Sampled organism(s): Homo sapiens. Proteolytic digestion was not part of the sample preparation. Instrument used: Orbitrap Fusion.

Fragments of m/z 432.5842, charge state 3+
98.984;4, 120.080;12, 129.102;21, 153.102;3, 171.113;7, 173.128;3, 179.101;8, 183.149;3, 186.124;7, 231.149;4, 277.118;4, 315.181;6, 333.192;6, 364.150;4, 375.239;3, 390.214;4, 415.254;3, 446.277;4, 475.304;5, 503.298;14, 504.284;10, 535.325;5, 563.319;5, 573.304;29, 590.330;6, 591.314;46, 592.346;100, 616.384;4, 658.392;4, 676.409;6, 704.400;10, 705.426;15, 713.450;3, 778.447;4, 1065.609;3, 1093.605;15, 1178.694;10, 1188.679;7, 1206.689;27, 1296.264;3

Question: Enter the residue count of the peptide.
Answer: A total of 12 residues.

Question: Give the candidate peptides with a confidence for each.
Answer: KVFESIGKFGLA, probability 99%

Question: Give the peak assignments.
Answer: {"y(5)": 535.325, "y(6)": 592.346, "y(7)": 705.426, "b(3)": 375.239, "b(4)": 504.284, "b(5)": 591.314, "b(6)": 704.400, "b(10)": 1093.605, "b(11)": 1206.689, "b(5)-H2O": 573.304, "b(11)-H2O": 1188.679, "a(5)": 563.319, "a(10)": 1065.609, "a(11)": 1178.694, "int(IG)": 171.113, "int(GK)": 186.124, "int(FE)": 277.118, "int(GKF)": 333.192, "int(FES)": 364.150, "int(GKFG)": 390.214, "int(IGKF)": 446.277, "immonium F": 120.080}

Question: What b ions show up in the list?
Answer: b3, b4, b5, b6, b10 and b11.

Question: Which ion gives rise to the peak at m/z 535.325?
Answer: m/z 535.325 = y(5); the last 5 residues (KFGLA), charge 1+.

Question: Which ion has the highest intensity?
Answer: m/z 592.346 is assigned as y(6), that is, the last 6 residues (GKFGLA), charge 1+.

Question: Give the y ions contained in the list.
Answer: y5, y6 and y7.